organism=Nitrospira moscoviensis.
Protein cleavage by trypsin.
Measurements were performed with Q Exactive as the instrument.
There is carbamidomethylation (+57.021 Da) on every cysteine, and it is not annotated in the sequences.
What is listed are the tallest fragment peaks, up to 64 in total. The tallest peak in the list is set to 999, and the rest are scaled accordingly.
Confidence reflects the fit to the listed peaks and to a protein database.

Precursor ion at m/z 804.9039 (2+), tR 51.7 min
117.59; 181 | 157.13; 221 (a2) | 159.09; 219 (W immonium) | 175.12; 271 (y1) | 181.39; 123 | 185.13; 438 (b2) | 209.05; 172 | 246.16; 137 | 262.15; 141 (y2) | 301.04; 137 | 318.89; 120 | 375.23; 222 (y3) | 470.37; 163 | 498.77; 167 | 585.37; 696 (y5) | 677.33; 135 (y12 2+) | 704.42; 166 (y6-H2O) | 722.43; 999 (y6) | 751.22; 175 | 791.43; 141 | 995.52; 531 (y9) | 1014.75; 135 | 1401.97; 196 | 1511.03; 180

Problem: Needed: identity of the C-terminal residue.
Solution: It is arginine (R).

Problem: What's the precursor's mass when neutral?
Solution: Applying (m/z − 1.00728) × 2 yields 1607.793 Da.

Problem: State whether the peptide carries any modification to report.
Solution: None.

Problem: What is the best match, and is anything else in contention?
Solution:
- IAADGWSADHPILSR (0.99)

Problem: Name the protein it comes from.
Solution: histidine kinase (NITMOv2_2703, A0A0K2GE31), residues 1571 to 1585.